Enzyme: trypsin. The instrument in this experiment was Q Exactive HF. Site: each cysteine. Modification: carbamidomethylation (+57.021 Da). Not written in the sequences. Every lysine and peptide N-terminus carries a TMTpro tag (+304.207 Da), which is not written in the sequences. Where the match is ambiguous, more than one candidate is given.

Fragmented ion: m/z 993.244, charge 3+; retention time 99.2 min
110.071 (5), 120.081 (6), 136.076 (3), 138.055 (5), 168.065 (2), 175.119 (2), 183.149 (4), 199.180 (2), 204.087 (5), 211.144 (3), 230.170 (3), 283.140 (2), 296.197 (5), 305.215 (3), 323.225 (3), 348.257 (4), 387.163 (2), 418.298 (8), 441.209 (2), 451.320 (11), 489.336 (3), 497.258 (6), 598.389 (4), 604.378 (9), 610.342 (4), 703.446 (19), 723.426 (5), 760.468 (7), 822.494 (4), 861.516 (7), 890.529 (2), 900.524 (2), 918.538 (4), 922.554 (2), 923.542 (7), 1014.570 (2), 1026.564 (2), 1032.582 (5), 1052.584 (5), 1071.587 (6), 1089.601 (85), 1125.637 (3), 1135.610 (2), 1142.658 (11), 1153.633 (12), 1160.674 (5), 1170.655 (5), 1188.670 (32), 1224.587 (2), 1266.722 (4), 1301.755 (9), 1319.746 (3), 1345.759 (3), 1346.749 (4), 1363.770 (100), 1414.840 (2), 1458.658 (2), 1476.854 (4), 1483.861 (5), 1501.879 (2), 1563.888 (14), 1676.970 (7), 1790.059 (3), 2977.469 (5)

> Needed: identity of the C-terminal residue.
R (arginine).

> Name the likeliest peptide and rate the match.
{"LWVGTGNGVIISIPLTETVILHQGR": "almost certain, 99%"}

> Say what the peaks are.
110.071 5 Imm-H
120.081 6 ?
136.076 3 ?
138.055 5 ?
168.065 2 ?
175.119 2 y1
183.149 4 int IP-CO
199.180 2 ?
204.087 5 ?
211.144 3 int IP
230.170 3 ?
283.140 2 ?
296.197 5 ?
305.215 3 tag ion
323.225 3 ?
348.257 4 ?
387.163 2 ?
418.298 8 b1
441.209 2 ?
451.320 11 ?
489.336 3 ?
497.258 6 y4
598.389 4 ?
604.378 9 b2
610.342 4 y5
703.446 19 b3
723.426 5 y6
760.468 7 b4
822.494 4 y7
861.516 7 b5
890.529 2 ?
900.524 2 b6-H2O
918.538 4 b6
922.554 2 ?
923.542 7 y8
1014.570 2 b7-H2O
1026.564 2 ?
1032.582 5 b7
1052.584 5 y9
1071.587 6 b8-H2O
1089.601 85 b8
1125.637 3 ?
1135.610 2 ?
1142.658 11 ?
1153.633 12 y10
1160.674 5 a9
1170.655 5 b9-H2O
1188.670 32 b9
1224.587 2 ?
1266.722 4 y11
1301.755 9 b10
1319.746 3 ?
1345.759 3 y12-H2O
1346.749 4 y12-NH3
1363.770 100 y12
1414.840 2 b11
1458.658 2 ?
1476.854 4 y13
1483.861 5 b12-H2O
1501.879 2 b12
1563.888 14 y14
1676.970 7 y15
1790.059 3 y16
2977.469 5 ?

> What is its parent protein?
C-Jun-amino-terminal kinase-interacting protein 4 (Spag9, A0A0G2K6E8), residues 1162 to 1186.

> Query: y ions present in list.
y1, y4, y5, y6, y7, y8, y9, y10, y11, y12, y13, y14, y15 and y16.

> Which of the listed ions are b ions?
b1, b2, b3, b4, b5, b6, b7, b8, b9, b10, b11 and b12.